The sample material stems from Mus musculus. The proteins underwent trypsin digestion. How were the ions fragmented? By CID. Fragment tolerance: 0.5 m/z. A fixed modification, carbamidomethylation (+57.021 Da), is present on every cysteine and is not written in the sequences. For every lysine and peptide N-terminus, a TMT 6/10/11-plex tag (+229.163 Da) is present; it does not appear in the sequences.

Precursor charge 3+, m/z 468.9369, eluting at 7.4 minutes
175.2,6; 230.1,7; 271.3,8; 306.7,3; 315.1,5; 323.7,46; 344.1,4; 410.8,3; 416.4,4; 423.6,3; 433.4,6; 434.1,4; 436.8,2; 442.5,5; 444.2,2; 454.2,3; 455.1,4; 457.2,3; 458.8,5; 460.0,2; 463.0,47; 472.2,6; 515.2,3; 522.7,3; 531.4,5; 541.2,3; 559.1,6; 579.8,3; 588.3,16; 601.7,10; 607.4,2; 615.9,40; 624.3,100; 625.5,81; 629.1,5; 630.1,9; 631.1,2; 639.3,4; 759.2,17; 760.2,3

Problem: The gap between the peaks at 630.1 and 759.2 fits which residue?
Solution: A difference of 129.1 is observed; it matches glutamate (E), residue mass 129.0.

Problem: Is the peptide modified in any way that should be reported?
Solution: No, none to report.

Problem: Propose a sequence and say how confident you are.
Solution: NQSAENKR
Probability correct: 99%

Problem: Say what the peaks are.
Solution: 175.2: y1+ | 323.7: y3++ | 344.1: b1+ | 423.6: y5++ | 444.2: a2+ | 455.1: b2-NH3+ | 463.0: parent-H2O+++ | 472.2: b2+ | 515.2: y2-NH3+ | 541.2: b3-H2O+ | 559.1: b3+ | 615.9: b7++ | 630.1: b4+ | 631.1: b4+ M+1 | 759.2: b5+ | 760.2: b5+ M+1

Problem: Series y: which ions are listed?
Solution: y1, y3 and y5.

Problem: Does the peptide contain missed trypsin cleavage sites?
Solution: Cleavage did not occur after K7; the total is 1.